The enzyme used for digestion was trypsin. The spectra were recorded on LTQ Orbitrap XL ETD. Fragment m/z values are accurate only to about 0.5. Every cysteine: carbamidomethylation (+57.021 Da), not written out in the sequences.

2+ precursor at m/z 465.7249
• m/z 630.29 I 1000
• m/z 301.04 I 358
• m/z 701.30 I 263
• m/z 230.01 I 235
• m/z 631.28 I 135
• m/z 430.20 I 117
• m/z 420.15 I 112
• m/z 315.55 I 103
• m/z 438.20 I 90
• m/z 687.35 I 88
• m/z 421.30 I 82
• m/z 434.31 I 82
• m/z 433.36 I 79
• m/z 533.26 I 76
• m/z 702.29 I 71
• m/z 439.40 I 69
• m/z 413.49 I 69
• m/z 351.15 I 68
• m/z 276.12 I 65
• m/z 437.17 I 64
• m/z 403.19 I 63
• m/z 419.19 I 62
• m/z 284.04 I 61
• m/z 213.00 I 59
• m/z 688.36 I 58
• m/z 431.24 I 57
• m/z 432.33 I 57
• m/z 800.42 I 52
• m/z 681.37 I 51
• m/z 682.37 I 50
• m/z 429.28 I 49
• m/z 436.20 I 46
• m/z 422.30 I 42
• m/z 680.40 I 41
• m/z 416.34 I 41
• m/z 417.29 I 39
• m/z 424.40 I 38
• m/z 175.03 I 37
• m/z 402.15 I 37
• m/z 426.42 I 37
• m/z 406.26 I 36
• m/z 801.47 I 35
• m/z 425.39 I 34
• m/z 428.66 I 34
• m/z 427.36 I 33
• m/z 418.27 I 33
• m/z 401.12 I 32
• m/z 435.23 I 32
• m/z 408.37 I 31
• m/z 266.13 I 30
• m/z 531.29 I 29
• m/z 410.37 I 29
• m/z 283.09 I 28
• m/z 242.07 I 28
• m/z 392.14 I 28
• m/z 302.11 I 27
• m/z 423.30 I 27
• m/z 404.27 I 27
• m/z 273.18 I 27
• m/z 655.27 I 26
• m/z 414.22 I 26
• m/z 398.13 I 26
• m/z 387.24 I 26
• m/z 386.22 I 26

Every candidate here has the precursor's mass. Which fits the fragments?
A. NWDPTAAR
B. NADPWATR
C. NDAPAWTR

Select C (NDAPAWTR). The b and y ion matches total 7 for A, 9 for B and 12 for C.

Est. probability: 0.99
Annotated peaks:
* 175.03 = y1
* 213.00 = b2-NH3
* 230.01 = b2
* 276.12 = y2
* 283.09 = b3-H2O
* 284.04 = b3-NH3
* 301.04 = b3
* 315.55 = y5++
* 398.13 = b4
* 533.26 = y4
* 630.29 = y5
* 631.28 = y5 M+1
* 655.27 = b6
* 701.30 = y6
* 702.29 = y6 M+1